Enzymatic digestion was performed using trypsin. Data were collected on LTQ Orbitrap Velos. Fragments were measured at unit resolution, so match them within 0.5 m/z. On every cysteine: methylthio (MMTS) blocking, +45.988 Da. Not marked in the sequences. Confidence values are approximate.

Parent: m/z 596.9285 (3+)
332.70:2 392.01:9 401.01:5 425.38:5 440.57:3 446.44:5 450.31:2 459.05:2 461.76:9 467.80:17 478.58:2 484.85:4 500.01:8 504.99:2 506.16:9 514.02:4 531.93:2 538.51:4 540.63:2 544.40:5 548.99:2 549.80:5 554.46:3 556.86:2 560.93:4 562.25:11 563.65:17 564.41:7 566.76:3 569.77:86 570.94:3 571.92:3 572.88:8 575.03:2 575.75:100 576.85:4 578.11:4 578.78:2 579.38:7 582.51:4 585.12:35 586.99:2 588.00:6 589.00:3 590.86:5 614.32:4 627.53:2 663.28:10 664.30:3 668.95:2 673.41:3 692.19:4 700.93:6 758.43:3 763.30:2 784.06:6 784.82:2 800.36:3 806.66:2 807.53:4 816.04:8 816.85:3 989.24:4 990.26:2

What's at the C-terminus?
That is arginine (R).

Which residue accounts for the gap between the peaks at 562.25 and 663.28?
Subtraction gives 101.03, which matches the residue mass of threonine (T) (101.05).

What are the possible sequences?
GTDDM[+15.9949]RAPEHTHYSR - confident

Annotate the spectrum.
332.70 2 unassigned
392.01 9 unassigned
401.01 5 unassigned
425.38 5 unassigned
440.57 3 unassigned
446.44 5 unassigned
450.31 2 unassigned
459.05 2 unassigned
461.76 9 y11-H2O(3+)
467.80 17 y11(3+)
478.58 2 unassigned
484.85 4 unassigned
500.01 8 unassigned
504.99 2 unassigned
506.16 9 y12(3+)
514.02 4 unassigned
531.93 2 unassigned
538.51 4 unassigned
540.63 2 unassigned
544.40 5 unassigned
548.99 2 unassigned
549.80 5 unassigned
554.46 3 unassigned
556.86 2 unassigned
560.93 4 unassigned
562.25 11 y4
563.65 17 b10(2+)
564.41 7 unassigned
566.76 3 unassigned
569.77 86 unassigned
570.94 3 unassigned
571.92 3 unassigned
572.88 8 unassigned
575.03 2 unassigned
575.75 100 unassigned
576.85 4 unassigned
578.11 4 unassigned
578.78 2 unassigned
579.38 7 unassigned
582.51 4 unassigned
585.12 35 unassigned
586.99 2 unassigned
588.00 6 unassigned
589.00 3 unassigned
590.86 5 unassigned
614.32 4 unassigned
627.53 2 unassigned
663.28 10 y5
664.30 3 y5 13C
668.95 2 unassigned
673.41 3 unassigned
692.19 4 unassigned
700.93 6 y11(2+)
758.43 3 y12(2+)
763.30 2 b7
784.06 6 unassigned
784.82 2 unassigned
800.36 3 y6
806.66 2 unassigned
807.53 4 unassigned
816.04 8 y13(2+)
816.85 3 unassigned
989.24 4 b9
990.26 2 b9 13C

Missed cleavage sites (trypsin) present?
1 left uncut: after R6.